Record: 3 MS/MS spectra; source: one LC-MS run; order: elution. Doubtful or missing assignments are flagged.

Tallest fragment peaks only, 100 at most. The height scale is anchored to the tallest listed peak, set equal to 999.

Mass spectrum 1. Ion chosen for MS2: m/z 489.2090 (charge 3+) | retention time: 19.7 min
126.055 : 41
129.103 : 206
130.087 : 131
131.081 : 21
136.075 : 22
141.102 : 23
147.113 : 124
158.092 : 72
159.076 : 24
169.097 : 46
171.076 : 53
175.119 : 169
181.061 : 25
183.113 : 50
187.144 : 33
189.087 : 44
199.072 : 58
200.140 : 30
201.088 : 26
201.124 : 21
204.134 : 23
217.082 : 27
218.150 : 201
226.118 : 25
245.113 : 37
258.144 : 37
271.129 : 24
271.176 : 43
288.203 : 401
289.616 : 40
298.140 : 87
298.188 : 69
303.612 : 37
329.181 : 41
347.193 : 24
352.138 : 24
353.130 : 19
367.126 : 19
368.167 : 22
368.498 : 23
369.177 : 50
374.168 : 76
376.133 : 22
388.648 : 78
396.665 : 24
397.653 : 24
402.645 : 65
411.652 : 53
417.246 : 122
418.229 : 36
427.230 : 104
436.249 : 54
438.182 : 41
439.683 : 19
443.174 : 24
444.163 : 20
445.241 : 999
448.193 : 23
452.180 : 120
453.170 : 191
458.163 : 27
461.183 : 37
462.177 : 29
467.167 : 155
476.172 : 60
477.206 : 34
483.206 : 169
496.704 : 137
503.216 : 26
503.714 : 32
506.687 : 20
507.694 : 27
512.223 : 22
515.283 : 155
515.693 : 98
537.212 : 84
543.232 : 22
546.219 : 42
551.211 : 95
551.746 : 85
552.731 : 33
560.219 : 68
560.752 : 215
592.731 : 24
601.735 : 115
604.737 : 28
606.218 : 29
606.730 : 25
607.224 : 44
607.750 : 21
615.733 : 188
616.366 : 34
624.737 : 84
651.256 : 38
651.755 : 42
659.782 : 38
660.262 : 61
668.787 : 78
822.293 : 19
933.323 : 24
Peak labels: none
Candidate sequences: not identified

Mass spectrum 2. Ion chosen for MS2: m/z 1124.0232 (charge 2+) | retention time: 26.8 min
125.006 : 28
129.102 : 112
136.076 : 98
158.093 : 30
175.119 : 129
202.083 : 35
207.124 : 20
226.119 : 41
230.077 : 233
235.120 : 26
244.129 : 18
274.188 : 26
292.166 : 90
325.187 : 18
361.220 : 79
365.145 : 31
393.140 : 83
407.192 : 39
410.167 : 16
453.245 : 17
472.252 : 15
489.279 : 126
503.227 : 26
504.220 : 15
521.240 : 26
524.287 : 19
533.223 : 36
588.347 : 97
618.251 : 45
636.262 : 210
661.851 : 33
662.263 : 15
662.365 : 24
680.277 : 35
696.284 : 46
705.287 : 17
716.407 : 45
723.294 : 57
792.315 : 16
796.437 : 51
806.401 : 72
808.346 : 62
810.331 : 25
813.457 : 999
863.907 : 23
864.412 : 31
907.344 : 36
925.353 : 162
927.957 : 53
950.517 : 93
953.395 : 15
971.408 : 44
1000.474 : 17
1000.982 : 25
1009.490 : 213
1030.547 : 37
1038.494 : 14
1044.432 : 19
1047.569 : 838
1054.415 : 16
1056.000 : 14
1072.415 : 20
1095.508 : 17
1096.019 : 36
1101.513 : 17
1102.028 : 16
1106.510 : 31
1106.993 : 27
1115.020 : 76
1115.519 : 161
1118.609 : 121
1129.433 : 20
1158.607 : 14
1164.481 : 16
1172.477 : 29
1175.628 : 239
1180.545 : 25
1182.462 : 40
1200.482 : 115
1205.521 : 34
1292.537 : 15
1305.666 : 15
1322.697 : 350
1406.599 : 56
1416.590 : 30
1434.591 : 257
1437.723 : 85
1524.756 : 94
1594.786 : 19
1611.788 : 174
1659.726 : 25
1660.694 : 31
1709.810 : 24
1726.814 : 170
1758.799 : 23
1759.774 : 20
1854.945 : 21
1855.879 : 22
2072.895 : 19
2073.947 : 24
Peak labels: 175.119 y1; 274.188 y2; 361.220 y3; 489.279 y4; 588.347 y5; 716.407 y6; 813.457 y7; 950.517 y8; 1047.569 y9; 1118.609 y10; 1175.628 y11; 1322.697 y12; 661.851 y12^2+; 1437.723 y13; 1524.756 y14; 1611.788 y15; 806.401 y15^2+; 1726.814 y16; 863.907 y16^2+; 927.957 y17^2+; 1009.490 y18^2+; 230.077 b2; 393.140 b3; 521.240 b4; 636.262 b5; 723.294 b6; 810.331 b7; 925.353 b8; 1072.415 b9; 1129.433 b10; 1200.482 b11; 1434.591 b13; 158.093 y1-NH3; 472.252 y4-NH3; 796.437 y7-NH3; 1030.547 y9-NH3; 1158.607 y11-NH3; 1305.666 y12-NH3; 1000.982 y18-NH3^2+; 503.227 b4-H2O; 618.251 b5-H2O; 705.287 b6-H2O; 792.315 b7-H2O; 907.344 b8-H2O; 1054.415 b9-H2O; 1182.462 b11-H2O; 1416.590 b13-H2O; 202.083 a2; 365.145 a3; 1044.432 a9; 1406.599 a13; 1115.020 precursor-H2O^2+; 1115.519 precursor-NH3^2+; 207.124 internal PH-CO; 226.119 internal PQ; 235.120 internal PH; 244.129 internal KD; 292.166 internal YK; 325.187 internal PQV; 407.192 internal DYK; 453.245 internal PQVQ; 136.076 imm(Y); 864.412 y16^2+ 13C
Candidate sequences:
1. [Carbamidomethyl]-GDYKDSSDFGAPHPQVQSVR	70%
2. none of these	30%

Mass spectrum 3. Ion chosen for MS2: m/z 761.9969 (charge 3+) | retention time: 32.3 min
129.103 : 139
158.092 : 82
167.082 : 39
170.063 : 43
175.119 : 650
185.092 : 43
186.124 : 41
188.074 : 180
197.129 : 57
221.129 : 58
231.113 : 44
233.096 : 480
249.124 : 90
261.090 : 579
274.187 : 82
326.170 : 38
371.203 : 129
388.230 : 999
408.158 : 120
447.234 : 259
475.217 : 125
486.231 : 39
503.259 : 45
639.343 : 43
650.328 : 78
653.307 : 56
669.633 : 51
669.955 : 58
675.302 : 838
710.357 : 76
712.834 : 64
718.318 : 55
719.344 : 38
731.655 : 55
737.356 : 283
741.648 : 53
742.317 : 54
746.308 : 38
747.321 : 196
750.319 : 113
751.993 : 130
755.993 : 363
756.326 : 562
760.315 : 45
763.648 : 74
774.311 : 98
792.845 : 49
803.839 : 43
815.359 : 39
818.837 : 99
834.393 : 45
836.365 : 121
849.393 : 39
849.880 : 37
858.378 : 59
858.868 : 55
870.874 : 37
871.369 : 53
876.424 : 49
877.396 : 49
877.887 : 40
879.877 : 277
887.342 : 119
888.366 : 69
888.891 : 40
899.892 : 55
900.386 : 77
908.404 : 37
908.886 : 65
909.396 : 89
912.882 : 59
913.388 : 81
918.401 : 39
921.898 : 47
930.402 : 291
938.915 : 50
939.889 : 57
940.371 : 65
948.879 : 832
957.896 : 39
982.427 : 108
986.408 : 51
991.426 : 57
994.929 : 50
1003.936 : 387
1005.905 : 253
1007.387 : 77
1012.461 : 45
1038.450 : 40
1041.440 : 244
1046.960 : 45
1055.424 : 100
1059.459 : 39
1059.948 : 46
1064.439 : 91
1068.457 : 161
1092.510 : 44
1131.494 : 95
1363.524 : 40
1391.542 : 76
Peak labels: none
Candidate sequences: unassigned

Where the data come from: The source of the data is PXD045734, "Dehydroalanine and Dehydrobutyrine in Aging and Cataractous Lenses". Sample organism: Homo sapiens. Lens regions homogenized and split into water-soluble, urea-soluble and urea-insoluble fractions; reduced, alkylated, trypsin-digested, STAGE-tip cleaned; nanoLC C18 90-min gradient, Q Exactive Plus, data-dependent HCD MS/MS. Recorded for this sample: material: lens fiber cells; extract: urea-insoluble fraction. Digest: trypsin. Peptides were fragmented with HCD.